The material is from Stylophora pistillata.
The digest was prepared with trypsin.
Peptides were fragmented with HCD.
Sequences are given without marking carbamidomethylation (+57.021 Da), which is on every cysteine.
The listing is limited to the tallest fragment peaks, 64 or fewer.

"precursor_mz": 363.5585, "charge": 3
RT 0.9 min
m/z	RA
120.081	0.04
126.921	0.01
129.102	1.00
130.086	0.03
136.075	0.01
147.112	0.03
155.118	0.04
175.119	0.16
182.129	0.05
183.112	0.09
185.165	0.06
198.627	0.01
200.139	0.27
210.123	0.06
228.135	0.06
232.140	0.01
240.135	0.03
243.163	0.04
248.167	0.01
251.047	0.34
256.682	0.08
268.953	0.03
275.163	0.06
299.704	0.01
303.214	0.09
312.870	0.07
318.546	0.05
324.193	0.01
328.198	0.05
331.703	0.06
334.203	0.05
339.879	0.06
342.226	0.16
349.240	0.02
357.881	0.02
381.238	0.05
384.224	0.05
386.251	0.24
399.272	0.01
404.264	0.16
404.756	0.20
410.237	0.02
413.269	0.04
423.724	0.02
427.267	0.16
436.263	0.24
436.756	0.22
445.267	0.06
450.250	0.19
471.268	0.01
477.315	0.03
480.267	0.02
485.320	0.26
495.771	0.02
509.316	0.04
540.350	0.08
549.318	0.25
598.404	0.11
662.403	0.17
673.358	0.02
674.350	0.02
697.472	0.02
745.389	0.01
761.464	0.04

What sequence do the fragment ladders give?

A precursor at m/z 363.5585 with charge 3+ means a neutral mass of 1087.654 Da.

Take water plus a proton (19.018) as the start and read the y series from the C-terminus:
y1 175.119: +156.101 = R
y2 303.214: +128.095 = K
y3 450.250: +147.036 = M(+15.99)
y4 549.318: +99.068 = V
y5 662.403: +113.085 = L/I
y6 761.464: +99.061 = V
From the final y ion to the full peptide (MH+): 327.20 = a stretch of undetermined residues

We read the b series from the N-terminus, starting from a proton (1.007):
b2 200.139: +199.132 = tentatively A + K, order unknown
b3 328.198: +128.059 = Q
b4 427.267: +99.069 = V
b5 540.350: +113.083 = L/I

So far the sequence reads (199.132 Da)QVLVM[+15.9949]KR, with masses in place of the unread parts. Any L could be I.

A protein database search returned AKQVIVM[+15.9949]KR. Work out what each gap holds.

- AK: calculated 199.132, observed 199.132
Calculated mass 1087.654 Da; observed 1087.654 Da.

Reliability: confident
Annotation:
m/z 175.119: y1
m/z 182.129: b2-H2O
m/z 183.112: b2-NH3
m/z 200.139: b2
m/z 243.163: y4-CH4SO++
m/z 275.163: y4++
m/z 299.704: y5-CH4SO++
m/z 303.214: y2
m/z 328.198: b3
m/z 331.703: y5++
m/z 339.879: y8+++
m/z 342.226: precursor-CH4SO+++
m/z 349.240: y6-CH4SO++
m/z 357.881: precursor-NH3+++
m/z 381.238: y6++
m/z 386.251: y3-CH4SO
m/z 399.272: a4
m/z 410.237: b4-NH3
m/z 413.269: y7-CH4SO++
m/z 427.267: b4
m/z 436.756: y7-NH3++
m/z 445.267: y7++
m/z 450.250: y3
m/z 477.315: y8-CH4SO++
m/z 485.320: y4-CH4SO
m/z 509.316: y8++
m/z 540.350: b5
m/z 549.318: y4
m/z 598.404: y5-CH4SO
m/z 662.403: y5
m/z 697.472: y6-CH4SO
m/z 761.464: y6